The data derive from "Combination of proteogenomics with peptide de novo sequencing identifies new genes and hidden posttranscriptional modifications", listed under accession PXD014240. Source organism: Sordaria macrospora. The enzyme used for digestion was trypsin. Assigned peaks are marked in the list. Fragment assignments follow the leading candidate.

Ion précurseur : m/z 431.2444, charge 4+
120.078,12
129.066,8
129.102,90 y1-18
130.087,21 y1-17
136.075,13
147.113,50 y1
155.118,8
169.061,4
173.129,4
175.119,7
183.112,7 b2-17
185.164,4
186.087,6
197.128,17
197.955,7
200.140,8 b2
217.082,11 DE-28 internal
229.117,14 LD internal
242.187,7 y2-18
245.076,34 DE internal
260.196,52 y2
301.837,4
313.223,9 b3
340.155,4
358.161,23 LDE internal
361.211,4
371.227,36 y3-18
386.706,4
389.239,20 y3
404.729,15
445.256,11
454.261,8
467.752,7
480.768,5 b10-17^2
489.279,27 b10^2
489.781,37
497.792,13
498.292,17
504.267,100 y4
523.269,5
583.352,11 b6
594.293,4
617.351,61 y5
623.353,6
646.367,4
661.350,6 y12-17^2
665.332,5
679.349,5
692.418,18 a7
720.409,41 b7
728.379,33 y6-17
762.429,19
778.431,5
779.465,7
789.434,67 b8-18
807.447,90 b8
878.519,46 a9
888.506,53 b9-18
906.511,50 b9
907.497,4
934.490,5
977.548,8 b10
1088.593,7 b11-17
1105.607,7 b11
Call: KAIAQAHSVAQLDELK
Confidence: almost certain, 99%
Formula: C75H128N22O24; Precursor error: +0.8 ppm; Intensity explained: 78%; Bonds covered: 12 of 15; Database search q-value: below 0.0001; Protein match: Helicase C-terminal domain-containing protein (SMACR_04070, A0A8S8ZMF1); Location: 513-528; Order not fixed by the main ion series: K1-A2, A4-A6